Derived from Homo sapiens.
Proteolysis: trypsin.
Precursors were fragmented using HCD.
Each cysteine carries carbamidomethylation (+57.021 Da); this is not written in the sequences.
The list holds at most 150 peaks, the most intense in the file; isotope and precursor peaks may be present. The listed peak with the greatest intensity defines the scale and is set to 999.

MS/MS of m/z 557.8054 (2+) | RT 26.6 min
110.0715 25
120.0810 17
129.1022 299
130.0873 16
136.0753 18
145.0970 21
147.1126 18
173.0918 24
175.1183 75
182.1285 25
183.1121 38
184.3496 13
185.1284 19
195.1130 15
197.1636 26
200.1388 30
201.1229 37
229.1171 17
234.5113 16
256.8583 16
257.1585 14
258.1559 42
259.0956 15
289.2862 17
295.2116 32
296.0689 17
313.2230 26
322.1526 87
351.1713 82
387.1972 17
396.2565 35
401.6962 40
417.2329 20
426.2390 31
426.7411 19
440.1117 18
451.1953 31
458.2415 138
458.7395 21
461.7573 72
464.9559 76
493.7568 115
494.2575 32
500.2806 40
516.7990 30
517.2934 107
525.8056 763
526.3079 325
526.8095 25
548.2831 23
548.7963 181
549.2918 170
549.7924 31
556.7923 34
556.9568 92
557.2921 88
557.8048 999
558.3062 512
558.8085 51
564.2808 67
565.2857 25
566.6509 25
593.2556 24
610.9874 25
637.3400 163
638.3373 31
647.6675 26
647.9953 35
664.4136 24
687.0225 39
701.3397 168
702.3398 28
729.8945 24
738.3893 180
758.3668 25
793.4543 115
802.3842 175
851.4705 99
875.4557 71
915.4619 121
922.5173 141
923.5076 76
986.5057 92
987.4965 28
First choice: KALTHLEM(ox)R
ID confidence: 99%
Precursor mass error: -0.2 ppm | Share of listed intensity explained: 74% | Cleavages seen: 8 of 8 | Protein's organism: Homo sapiens | Measured neutral mass: 1113.596 Da
Fragment matches: Imm-H 110.0715; y1 175.1183; b2-H2O 182.1285; b2-NH3 183.1121; b2 200.1388; y2-CH4SO 258.1559; b3-H2O 295.2116; b3 313.2230; y2 322.1526; y5^2 351.1713; y3-CH4SO 387.1972; b4-H2O 396.2565; y6^2 401.6962; y7-CH4SO^2 426.2390; y7-CH4SO^2+i 426.7411; y3 451.1953; y7^2 458.2415; y7^2+i 458.7395; y8-CH4SO^2 461.7573; y8^2 493.7568; y8^2+i 494.2575; y4-CH4SO 500.2806; precursor-CH4SO^2 525.8056; precursor-CH4SO^2+i 526.3079; precursor-CH4SO^2+2i 526.8095; precursor-H2O^2 548.7963; precursor^2 557.8048; precursor^2+i 558.3062; precursor^2+2i 558.8085; y4 564.2808; y4+i 565.2857; y5-CH4SO 637.3400; y5-CH4SO+i 638.3373; b6 664.4136; y5 701.3397; y5+i 702.3398; y6-CH4SO 738.3893; b7 793.4543; y6 802.3842; y7-CH4SO 851.4705; y7 915.4619; y8 986.5057